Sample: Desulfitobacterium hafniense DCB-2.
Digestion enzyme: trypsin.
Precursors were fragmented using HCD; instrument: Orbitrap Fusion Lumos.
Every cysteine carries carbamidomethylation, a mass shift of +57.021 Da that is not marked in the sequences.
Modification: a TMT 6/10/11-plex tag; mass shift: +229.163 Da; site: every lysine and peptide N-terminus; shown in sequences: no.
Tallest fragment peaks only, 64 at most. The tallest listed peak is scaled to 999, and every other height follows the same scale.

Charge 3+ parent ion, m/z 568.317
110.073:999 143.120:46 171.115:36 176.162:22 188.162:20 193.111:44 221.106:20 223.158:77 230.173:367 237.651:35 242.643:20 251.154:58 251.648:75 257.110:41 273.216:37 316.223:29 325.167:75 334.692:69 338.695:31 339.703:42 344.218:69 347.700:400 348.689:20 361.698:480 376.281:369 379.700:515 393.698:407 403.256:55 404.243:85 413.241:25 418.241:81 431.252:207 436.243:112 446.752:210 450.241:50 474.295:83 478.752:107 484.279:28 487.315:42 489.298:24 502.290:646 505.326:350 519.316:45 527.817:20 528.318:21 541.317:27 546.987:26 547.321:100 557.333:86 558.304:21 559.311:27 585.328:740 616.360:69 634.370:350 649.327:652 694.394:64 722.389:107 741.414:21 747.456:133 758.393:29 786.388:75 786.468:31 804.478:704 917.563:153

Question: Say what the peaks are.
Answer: 110.073 is imm(H), 585.328 is b4-CH4SO, 804.478 is y5, 649.327 is b4, 502.290 is b3, 393.698 is b5^2, 376.281 is y1, 230.173 is whole tag, 505.326 is y2, 634.370 is y3, 431.252 is b2, 917.563 is y6, 747.456 is y4, 478.752 is b7^2, 722.389 is b5-CH4SO, 474.295 is a3, 223.158 is int(HL-CO), 786.388 is b5, 344.218 is b1, 616.360 is y3-H2O, 251.154 is int(HL), 403.256 is a2, 450.241 is b6^2, 143.120 is int(LG-CO), 487.315 is y2-H2O, 171.115 is int(LG), 786.468 is y5-H2O, 758.393 is a5, 316.223 is a1, 484.279 is b3-H2O, 546.987 is parent-CH4SO^3, 413.241 is b2-H2O, 528.318 is y7^2+i, 527.817 is y7^2

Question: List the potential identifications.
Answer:
* NSAM(ox)HLGLEEK	firm, 99%

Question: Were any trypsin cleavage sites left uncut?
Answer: No site was missed.

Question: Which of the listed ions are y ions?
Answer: y1, y2, y3, y4, y5, y6 and y7.